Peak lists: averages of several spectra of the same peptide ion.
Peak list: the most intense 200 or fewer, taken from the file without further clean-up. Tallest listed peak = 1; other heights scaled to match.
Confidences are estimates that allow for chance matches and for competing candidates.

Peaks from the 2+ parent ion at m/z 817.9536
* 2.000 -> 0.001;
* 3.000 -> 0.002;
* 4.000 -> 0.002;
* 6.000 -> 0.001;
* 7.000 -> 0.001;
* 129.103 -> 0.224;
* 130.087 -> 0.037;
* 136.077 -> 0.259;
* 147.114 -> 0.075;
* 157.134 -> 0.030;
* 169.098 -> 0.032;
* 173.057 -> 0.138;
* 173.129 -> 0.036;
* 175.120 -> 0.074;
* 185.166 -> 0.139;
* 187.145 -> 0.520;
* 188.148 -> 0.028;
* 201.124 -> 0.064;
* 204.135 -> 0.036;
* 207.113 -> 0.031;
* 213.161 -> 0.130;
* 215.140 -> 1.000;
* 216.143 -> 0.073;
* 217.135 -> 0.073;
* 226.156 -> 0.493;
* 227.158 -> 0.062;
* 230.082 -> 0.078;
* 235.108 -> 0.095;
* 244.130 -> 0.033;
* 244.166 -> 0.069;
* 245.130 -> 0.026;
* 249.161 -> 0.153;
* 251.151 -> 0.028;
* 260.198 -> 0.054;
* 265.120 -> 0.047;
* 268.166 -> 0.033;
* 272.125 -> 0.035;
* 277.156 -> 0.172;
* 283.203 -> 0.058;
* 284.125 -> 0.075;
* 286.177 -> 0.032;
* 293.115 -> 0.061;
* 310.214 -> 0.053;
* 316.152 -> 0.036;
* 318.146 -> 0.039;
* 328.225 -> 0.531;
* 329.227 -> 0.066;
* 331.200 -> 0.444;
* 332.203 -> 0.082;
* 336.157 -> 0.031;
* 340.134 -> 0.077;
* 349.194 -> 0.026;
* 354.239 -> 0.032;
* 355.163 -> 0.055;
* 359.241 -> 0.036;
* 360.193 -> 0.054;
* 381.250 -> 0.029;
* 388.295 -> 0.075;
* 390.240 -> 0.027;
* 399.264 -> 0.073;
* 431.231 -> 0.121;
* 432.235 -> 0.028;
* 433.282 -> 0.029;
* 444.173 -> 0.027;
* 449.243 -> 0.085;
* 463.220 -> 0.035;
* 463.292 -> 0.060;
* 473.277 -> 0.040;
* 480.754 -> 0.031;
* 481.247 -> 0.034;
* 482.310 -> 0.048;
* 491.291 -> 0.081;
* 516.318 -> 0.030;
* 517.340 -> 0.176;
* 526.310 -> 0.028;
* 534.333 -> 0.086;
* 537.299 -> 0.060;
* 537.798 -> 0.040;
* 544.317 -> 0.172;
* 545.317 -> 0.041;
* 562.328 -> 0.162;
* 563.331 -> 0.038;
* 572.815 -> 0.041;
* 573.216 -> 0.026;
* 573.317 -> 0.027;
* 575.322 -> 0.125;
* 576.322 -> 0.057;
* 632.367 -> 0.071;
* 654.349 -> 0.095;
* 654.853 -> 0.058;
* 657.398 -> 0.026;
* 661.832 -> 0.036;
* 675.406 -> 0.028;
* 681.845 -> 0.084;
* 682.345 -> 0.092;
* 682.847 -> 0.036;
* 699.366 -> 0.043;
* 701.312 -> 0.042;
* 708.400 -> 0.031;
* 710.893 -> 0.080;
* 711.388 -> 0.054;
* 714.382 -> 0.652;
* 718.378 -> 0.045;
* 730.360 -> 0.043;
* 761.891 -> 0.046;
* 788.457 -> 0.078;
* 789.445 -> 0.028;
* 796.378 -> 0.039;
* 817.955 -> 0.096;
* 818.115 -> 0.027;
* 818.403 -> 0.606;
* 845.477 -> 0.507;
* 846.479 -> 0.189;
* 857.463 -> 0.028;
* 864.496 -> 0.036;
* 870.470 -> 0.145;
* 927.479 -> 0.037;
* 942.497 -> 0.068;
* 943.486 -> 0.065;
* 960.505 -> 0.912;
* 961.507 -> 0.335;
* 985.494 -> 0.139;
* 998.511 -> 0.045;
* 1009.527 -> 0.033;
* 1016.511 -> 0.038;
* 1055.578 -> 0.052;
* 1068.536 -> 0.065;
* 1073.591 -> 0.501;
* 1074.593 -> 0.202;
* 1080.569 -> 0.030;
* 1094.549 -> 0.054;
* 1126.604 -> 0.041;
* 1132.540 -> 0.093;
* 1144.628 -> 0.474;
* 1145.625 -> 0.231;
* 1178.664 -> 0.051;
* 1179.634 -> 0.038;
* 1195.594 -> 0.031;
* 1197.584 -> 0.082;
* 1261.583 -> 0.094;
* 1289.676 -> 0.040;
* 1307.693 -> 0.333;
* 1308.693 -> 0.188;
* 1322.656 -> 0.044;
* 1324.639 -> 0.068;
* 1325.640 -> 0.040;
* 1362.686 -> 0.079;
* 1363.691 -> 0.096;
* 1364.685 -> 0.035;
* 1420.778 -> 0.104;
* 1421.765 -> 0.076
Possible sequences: {"TLLYAIN[Deamidated]GGVDEKLK": "99%"}
Mods: deamidation on N7
Monoisotopic mass: 1633.8927 Da
Backbone bonds with an ion: 12 of 14
Source protein: PFL-like enzyme TdcE (tdcE, P42632)
Protein's organism: Escherichia coli
Stretches of unproven order: T1-L2, G9-V10
Peaks accounted for: {"147.114": "y_1", "260.198": "y_2", "388.295": "y_3", "517.340": "y_4", "632.367": "y_5", "788.457": "y_7", "845.477": "y_8", "960.505": "y_9", "480.754": "y_9^2+", "1073.591": "y_10", "537.299": "y_10^2+", "1144.628": "y_11", "572.815": "y_11^2+", "1307.693": "y_12", "654.349": "y_12^2+", "1420.778": "y_13", "710.893": "y_13^2+", "215.140": "b_2", "328.225": "b_3", "491.291": "b_4", "562.328": "b_5", "675.406": "b_6", "129.103": "y_1-H2O", "130.087": "y_1-NH3", "942.497": "y_9-H2O", "943.486": "y_9-NH3", "1055.578": "y_10-H2O", "1289.676": "y_12-H2O", "310.214": "b_3-H2O", "473.277": "b_4-H2O", "544.317": "b_5-H2O", "657.398": "b_6-H2O", "187.145": "a_2", "463.292": "a_4", "534.333": "a_5", "817.955": "parent^2+", "173.057": "internal N[Deamidated]G", "207.113": "internal YA-CO", "230.082": "internal N[Deamidated]GG", "235.108": "internal YA", "249.161": "internal LY-CO", "272.125": "internal GVD", "277.156": "internal LY", "390.240": "internal LLY", "463.220": "internal YAIN[Deamidated]", "136.077": "Imm-Y", "188.148": "a_2 iso1", "216.143": "b_2 iso1", "329.227": "b_3 iso1", "481.247": "y_9^2+ iso1", "537.798": "y_10^2+ iso1", "545.317": "b_5-H2O iso1", "563.331": "b_5 iso1", "573.317": "y_11^2+ iso1", "654.853": "y_12^2+ iso1", "711.388": "y_13^2+ iso1", "846.479": "y_8 iso1", "961.507": "y_9 iso1", "1074.593": "y_10 iso1", "1145.625": "y_11 iso1", "1308.693": "y_12 iso1", "1421.765": "y_13 iso1"}

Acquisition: Species of origin: Escherichia coli. Acquired with HCD fragmentation.